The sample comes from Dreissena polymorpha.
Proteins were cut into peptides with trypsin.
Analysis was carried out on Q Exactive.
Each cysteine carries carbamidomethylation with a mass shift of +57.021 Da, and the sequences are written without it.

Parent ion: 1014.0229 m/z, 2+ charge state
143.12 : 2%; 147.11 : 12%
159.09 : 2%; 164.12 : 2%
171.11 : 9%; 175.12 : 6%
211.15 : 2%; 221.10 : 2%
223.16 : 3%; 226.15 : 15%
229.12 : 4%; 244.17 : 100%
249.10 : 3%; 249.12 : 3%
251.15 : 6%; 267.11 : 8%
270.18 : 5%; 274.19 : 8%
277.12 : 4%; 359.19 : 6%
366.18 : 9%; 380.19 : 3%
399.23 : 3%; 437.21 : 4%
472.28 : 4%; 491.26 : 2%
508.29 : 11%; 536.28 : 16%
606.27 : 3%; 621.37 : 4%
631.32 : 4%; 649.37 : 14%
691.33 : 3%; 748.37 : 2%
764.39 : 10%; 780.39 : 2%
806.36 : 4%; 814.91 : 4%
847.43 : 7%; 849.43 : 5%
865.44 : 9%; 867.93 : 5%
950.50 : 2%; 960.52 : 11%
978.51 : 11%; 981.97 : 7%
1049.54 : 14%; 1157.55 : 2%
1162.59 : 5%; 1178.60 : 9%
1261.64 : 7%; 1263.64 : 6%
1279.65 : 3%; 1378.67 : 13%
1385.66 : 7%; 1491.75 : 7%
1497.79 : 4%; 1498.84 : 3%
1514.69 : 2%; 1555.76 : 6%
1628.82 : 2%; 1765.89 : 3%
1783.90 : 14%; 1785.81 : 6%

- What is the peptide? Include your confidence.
  VAVEHLDTIAETFEIDPK
Assignment confidence: firm, 99%

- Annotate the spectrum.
  y(1) at 147.11 | y(2) at 244.17 | y(3) at 359.19 | y(4) at 472.28 | y(6) at 748.37 | y(7) at 849.43 | y(10) at 1162.59 | y(11) at 1263.64 | y(12) at 1378.67 | y(13) at 1491.75 | y(14) at 1628.82 | y(14)^2 at 814.91 | b(2) at 171.11 | b(3) at 270.18 | b(4) at 399.23 | b(5) at 536.28 | b(6) at 649.37 | b(7) at 764.39 | b(8) at 865.44 | b(9) at 978.51 | b(11) at 1178.60 | b(12) at 1279.65 | b(14) at 1555.76 | b(16) at 1783.90 | y(2)-H2O at 226.15 | b(8)-H2O at 847.43 | b(9)-H2O at 960.52 | b(12)-H2O at 1261.64 | b(12)-H2O^2 at 631.32 | a(2) at 143.12 | a(5) at 508.29 | a(6) at 621.37 | HL-CO internal at 223.16 | VE internal at 229.12 | EH-H2O internal at 249.10 | TF internal at 249.12 | HL internal at 251.15 | EH internal at 267.11 | FE internal at 277.12 | VEH internal at 366.18 | EHL internal at 380.19 | AVEH internal at 437.21